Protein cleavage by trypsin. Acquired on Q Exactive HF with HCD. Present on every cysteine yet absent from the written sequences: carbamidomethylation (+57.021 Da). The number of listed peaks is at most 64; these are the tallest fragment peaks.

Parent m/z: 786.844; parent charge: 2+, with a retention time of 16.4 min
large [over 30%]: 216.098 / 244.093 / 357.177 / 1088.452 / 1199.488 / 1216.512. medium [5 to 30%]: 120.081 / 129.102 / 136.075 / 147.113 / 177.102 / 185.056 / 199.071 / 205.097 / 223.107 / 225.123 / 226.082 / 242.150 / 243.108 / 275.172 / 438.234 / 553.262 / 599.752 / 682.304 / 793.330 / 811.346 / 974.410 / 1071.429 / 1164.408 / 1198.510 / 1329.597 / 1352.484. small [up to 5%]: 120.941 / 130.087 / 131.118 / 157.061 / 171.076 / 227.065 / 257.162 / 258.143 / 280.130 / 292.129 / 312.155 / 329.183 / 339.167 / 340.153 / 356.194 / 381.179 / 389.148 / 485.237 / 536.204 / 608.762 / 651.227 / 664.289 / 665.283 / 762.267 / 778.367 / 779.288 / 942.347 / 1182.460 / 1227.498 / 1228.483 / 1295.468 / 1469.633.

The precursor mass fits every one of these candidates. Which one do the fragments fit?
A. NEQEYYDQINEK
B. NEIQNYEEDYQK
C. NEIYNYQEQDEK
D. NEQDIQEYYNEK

Option B.

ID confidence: 0.99
Assignments:
244.093 b2
1088.452 y8
216.098 a2
1216.512 y9
357.177 b3
1199.488 y9-NH3
811.346 y6
974.410 y7
1329.597 y10
226.082 b2-H2O
682.304 y5
553.262 y4
438.234 y3
1198.510 y9-H2O
147.113 y1
242.150 internal IQ
275.172 y2
1071.429 y8-NH3
129.102 y1-H2O
136.075 imm(Y)
599.752 y9-H2O(2+)
793.330 y6-H2O
243.108 internal QN
258.143 y2-NH3
340.153 b3-NH3
339.167 b3-H2O
130.087 y1-NH3
485.237 b4
329.183 a3
356.194 internal IQN
257.162 y2-H2O
664.289 y5-H2O
292.129 internal YQ
665.283 y5-NH3
608.762 y9(2+)
227.065 b2-NH3